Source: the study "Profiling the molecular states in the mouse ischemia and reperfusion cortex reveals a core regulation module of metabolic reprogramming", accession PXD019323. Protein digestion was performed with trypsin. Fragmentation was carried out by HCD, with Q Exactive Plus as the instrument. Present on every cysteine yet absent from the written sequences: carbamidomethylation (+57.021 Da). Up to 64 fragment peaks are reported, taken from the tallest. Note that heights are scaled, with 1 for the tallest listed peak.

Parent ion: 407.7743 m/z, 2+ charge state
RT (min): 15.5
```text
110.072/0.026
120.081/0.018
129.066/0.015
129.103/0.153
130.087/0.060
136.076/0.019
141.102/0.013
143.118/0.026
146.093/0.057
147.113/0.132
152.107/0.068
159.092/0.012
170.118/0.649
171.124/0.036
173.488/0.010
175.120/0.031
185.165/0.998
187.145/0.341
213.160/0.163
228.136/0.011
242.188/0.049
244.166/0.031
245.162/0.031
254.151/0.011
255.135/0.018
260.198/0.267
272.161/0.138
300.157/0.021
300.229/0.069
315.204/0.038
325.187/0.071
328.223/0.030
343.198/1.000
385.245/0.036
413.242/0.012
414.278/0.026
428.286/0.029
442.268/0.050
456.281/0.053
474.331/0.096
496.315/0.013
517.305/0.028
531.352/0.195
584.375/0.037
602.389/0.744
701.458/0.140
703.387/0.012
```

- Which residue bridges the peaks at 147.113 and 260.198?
  That is a gap of 113.085, so it matches leucine or isoleucine (L/I) (residue mass 113.084).

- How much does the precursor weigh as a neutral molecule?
  With 1.00728 as the proton mass, (m/z − 1.00728) × 2 = 813.534 Da.

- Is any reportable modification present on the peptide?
  Yes, the peptide carries hydroxyisobutyrylation on K5.

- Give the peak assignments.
    343.198 internal AGK(+86.04)
  185.165 a(2)
  602.389 y(5)
  260.198 y(2)
  531.352 y(4)
  213.160 b(2)
  129.103 y(1)-H2O
  701.458 y(6)
  272.161 internal GK(+86.04)
  147.113 y(1)
  474.331 y(3)
  300.229 internal K(+86.04)L-CO
  130.087 y(1)-NH3
  456.281 internal AGK(+86.04)L
  442.268 internal VAGK(+86.04)
  242.188 y(2)-H2O
  385.245 internal GK(+86.04)L
  244.166 internal GK(+86.04)-CO
  328.223 internal K(+86.04)L
  129.066 internal AG
  228.136 internal VAG

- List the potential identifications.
  LVAGK(+86.04)LK - 90%

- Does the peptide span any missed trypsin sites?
  None.